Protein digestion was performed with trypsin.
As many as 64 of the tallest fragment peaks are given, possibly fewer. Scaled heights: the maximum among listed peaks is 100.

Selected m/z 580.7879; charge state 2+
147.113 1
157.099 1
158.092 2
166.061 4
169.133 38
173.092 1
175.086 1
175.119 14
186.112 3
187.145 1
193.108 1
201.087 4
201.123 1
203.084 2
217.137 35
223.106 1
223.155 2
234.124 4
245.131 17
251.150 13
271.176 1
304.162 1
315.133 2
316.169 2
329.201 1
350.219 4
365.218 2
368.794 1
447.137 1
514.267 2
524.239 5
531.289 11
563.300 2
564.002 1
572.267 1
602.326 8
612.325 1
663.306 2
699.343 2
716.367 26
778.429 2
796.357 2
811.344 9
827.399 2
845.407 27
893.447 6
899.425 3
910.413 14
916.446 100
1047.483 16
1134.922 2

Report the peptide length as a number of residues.
10 residues in total.

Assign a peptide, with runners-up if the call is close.
LMAENANLER
Estimated confidence: very high, 99%

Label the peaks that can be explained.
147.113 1 ?
157.099 1 ?
158.092 2 y1-NH3
166.061 4 ?
169.133 38 ?
173.092 1 internal AE-CO
175.086 1 ?
175.119 14 y1
186.112 3 ?
187.145 1 ?
193.108 1 ?
201.087 4 internal AE
201.123 1 ?
203.084 2 internal MA
217.137 35 a2
223.106 1 ?
223.155 2 ?
234.124 4 ?
245.131 17 b2
251.150 13 ?
271.176 1 ?
304.162 1 y2
315.133 2 ?
316.169 2 b3
329.201 1 ?
350.219 4 ?
365.218 2 ?
368.794 1 ?
447.137 1 ?
514.267 2 y4-NH3
524.239 5 y9++
531.289 11 y4
563.300 2 ?
564.002 1 ?
572.267 1 precursor-NH3++
602.326 8 y5
612.325 1 ?
663.306 2 ?
699.343 2 y6-NH3
716.367 26 y6
778.429 2 ?
796.357 2 ?
811.344 9 ?
827.399 2 y7-H2O
845.407 27 y7
893.447 6 ?
899.425 3 y8-NH3
910.413 14 ?
916.446 100 y8
1047.483 16 y9
1134.922 2 ?

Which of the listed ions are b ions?
b2 and b3.

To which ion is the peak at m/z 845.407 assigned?
Ion: y7. m/z: 845.407. Corresponds to the last 7 residues (ENANLER), charge 1+.

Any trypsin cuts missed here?
The peptide contains none.